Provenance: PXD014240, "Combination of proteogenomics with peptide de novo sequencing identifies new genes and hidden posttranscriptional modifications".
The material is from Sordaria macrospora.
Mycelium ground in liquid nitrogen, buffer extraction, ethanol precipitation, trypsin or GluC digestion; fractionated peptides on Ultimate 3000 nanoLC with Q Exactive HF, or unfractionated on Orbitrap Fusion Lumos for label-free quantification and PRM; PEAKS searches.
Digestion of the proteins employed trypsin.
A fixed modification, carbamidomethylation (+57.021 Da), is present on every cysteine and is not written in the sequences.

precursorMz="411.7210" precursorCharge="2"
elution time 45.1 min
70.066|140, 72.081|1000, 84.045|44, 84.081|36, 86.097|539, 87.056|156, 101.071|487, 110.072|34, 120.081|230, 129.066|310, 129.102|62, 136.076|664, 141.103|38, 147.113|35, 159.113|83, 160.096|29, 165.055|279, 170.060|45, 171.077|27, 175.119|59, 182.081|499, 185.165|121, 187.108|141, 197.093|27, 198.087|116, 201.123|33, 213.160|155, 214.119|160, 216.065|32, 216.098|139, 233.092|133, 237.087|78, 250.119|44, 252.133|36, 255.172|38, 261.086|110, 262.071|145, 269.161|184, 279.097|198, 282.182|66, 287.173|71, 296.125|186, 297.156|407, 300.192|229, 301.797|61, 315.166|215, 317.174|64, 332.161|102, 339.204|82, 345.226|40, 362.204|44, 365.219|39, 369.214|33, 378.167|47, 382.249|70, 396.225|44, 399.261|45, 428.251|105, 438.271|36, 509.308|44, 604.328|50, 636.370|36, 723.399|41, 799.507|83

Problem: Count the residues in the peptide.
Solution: Residues: 8.

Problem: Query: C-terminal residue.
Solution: Tyrosine, written Y.

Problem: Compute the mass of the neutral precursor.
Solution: Applying (m/z − 1.00728) × 2 yields 821.427 Da.

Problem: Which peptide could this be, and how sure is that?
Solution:
- GASVIVNY | 99%

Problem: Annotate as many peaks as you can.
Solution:
182.081 y1
296.125 y2
129.066 b2
216.098 b3
315.166 b4
428.251 b5
279.097 y2-NH3
378.167 y3-NH3
198.087 b3-H2O
297.156 b4-H2O
509.308 b6-H2O
101.071 a2
287.173 a4
159.113 internal SV-CO
185.165 internal VI-CO
187.108 internal SV
213.160 internal VI
214.119 internal VN
282.182 internal SVI-H2O
300.192 internal SVI
399.261 internal SVIV
72.081 immonium V
86.097 immonium L/I
87.056 immonium N
136.076 immonium Y

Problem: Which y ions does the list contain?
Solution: y1 and y2.